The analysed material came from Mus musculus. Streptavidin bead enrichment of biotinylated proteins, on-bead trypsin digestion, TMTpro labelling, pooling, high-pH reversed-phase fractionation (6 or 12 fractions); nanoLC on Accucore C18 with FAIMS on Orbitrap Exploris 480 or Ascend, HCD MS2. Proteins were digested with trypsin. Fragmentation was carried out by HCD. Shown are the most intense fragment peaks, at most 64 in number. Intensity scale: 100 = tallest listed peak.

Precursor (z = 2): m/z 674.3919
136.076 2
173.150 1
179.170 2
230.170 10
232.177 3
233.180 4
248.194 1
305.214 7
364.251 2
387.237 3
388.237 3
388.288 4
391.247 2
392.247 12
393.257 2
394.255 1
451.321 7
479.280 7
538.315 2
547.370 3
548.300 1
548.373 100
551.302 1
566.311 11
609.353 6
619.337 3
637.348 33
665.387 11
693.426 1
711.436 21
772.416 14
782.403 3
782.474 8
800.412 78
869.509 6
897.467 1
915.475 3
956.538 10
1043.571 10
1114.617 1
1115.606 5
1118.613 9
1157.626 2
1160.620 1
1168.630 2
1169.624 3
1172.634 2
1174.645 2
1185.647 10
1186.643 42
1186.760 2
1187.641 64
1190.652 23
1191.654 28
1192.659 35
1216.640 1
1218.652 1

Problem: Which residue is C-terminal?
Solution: K, lysine.

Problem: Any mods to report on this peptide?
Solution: Yes, a TMTpro tag on the N-terminus and a TMTpro tag on K7.

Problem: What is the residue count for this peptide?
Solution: A total of 7 residues.

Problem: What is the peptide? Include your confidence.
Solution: [TMTpro]-SSSAYPK[TMTpro], 99%

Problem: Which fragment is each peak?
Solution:
| m/z | ion |
|---|---|
| 548.373 | y2 |
| 800.412 | b5 |
| 637.348 | b4 |
| 711.436 | y3 |
| 772.416 | a5 |
| 392.247 | b1 |
| 665.387 | parent-H2O 2+ |
| 566.311 | b3 |
| 956.538 | y6 |
| 782.474 | y4 |
| 451.321 | y1 |
| 305.214 | whole tag |
| 479.280 | b2 |
| 609.353 | a4 |
| 869.509 | y5 |
| 782.403 | b5-H2O |
| 619.337 | b4-H2O |
| 538.315 | a3 |
| 136.076 | Imm-Y |
| 364.251 | a1 |
| 897.467 | b6 |
| 693.426 | y3-H2O |
| 548.300 | b3-H2O |